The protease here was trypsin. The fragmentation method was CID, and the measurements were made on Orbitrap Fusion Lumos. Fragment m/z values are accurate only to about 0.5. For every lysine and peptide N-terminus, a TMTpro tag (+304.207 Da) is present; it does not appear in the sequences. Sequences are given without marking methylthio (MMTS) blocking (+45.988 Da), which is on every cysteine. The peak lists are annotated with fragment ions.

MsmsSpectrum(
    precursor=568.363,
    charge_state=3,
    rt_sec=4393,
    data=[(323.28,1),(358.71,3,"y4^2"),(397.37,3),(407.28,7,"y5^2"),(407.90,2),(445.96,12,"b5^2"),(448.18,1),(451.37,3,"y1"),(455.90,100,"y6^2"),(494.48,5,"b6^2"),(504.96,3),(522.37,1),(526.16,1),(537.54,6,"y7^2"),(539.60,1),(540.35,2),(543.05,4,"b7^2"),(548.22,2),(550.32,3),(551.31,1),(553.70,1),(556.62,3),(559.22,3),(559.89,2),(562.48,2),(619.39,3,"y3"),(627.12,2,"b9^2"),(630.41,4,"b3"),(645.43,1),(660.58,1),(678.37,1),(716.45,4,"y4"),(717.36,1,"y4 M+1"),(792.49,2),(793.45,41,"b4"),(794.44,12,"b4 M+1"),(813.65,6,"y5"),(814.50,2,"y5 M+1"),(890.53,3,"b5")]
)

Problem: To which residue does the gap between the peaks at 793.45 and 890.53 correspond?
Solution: Observed 97.08, residue mass 97.05, matched to proline (P).

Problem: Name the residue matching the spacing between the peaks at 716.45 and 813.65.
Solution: Between the peaks lies a gap of 97.20, matching proline (P), for which the residue mass is 97.05.

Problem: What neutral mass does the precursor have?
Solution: 1702.067 Da, from (m/z − 1.00728) × 3.

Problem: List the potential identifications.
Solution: LIVYPPPPAK
Confidence: 0.99

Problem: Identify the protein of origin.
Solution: Sentrin-specific protease 6 (SENP6, Q9GZR1), residues 654 to 663.

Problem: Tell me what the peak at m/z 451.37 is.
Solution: The annotation at m/z 451.37 is y1, which stands for the last residue (K), charge 1+.

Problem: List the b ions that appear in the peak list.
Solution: b3, b4, b5, b6, b7 and b9.

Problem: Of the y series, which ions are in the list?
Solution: y1, y3, y4, y5, y6 and y7.